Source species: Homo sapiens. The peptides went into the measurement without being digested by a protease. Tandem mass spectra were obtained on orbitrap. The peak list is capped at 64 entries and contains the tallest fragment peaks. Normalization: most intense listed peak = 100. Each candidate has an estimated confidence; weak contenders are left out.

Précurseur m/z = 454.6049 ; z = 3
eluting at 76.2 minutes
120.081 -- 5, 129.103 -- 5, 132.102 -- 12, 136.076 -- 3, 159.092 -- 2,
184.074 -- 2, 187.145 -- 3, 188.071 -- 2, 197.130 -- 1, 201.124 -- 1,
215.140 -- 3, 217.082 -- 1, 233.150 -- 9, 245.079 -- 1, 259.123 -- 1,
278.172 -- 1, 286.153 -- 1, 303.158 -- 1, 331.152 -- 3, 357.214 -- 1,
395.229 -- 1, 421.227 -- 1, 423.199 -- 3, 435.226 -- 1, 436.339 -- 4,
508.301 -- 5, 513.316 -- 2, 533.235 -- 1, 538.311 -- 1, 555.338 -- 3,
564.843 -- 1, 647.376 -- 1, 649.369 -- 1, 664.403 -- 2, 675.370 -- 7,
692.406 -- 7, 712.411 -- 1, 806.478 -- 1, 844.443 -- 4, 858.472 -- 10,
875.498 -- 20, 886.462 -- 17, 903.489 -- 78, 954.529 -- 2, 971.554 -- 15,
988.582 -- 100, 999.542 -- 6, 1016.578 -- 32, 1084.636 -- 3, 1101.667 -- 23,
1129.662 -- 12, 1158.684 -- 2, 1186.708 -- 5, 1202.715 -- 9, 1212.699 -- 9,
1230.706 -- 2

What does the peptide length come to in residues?
Residue count: 11.

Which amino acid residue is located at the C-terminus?
Leucine or isoleucine, written L/I.

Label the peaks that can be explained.
y1 (132.102); y2 (233.150); b2 (286.153); b4 (555.338); b4 2+ (278.172); b6 2+ (395.229); b7 (903.489); b8 (1016.578); b9 (1129.662); b10 (1230.706); y2-H2O (215.140); b4-NH3 (538.311); b5-NH3 (675.370); b7-NH3 (886.462); b8-NH3 (999.542); b10-H2O (1212.699); a7 (875.498); a8 (988.582); a9 (1101.667); a10 (1202.715)

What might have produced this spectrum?
REIRHPNIITL
How sure: 99%